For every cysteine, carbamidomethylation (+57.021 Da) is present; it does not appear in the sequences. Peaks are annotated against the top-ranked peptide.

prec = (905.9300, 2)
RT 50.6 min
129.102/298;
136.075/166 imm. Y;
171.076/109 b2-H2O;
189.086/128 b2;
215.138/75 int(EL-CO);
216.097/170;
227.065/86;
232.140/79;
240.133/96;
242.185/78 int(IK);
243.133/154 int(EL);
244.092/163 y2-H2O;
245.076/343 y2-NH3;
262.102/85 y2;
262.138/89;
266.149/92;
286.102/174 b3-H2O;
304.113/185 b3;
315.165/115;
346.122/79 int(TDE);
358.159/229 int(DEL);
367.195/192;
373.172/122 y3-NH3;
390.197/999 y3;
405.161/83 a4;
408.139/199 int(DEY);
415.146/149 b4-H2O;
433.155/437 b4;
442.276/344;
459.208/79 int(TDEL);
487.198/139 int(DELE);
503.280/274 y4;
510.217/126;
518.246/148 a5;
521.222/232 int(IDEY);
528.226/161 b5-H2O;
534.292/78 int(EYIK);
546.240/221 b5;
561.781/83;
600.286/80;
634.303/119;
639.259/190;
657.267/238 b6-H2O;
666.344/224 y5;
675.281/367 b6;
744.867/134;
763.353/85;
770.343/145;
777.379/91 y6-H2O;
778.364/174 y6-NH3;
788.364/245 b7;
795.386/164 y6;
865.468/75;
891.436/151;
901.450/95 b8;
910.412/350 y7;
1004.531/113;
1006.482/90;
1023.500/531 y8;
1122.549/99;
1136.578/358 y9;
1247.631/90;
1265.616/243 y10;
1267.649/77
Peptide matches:
* STDELEIIDEYIKEN (confidence 0.99)
Calculated monoisotopic mass: 1809.8520 Da
Source protein: Transcription factor RelB (RELB, Q01201)
Protein positions: 50-64
Organism: Homo sapiens

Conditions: The sample analysed here came from Homo sapiens. The data were collected using HCD fragmentation.